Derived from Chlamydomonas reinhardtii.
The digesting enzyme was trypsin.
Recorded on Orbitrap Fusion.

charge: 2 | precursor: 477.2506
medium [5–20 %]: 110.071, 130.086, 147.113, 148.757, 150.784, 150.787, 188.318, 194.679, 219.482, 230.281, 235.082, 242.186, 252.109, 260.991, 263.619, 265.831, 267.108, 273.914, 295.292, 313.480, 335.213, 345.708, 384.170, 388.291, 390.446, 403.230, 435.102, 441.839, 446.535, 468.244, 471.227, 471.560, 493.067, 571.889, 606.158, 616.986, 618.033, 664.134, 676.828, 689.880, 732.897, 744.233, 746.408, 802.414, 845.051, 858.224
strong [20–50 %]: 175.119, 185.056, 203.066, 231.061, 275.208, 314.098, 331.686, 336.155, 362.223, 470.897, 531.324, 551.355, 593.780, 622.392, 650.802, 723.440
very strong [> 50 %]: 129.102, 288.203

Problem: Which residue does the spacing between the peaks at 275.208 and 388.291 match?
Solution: The separation is 113.083, consistent with leucine or isoleucine (L/I) at residue mass 113.084.

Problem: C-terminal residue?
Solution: Lysine, symbol K.

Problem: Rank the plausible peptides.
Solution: DDTAYIKK
Est. probability: 0.99

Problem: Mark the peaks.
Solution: {"y1-18": 129.102, "y1-17": 130.086, "y1": 147.113, "a2": 203.066, "b2": 231.061, "y2": 275.208, "b3-18": 314.098, "internal TAY": 336.155, "y6^2+": 362.223, "y3": 388.291, "prec-18^2+": 468.244, "y4": 551.355, "y5": 622.392, "y6": 723.440}

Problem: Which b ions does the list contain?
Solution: b2.

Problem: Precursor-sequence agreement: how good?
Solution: Using the theoretical m/z of 477.2506, one obtains an error of +0.1 ppm.

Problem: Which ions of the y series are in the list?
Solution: y1, y2, y3, y4, y5 and y6.

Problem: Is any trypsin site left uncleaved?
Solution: 1 found, after K7.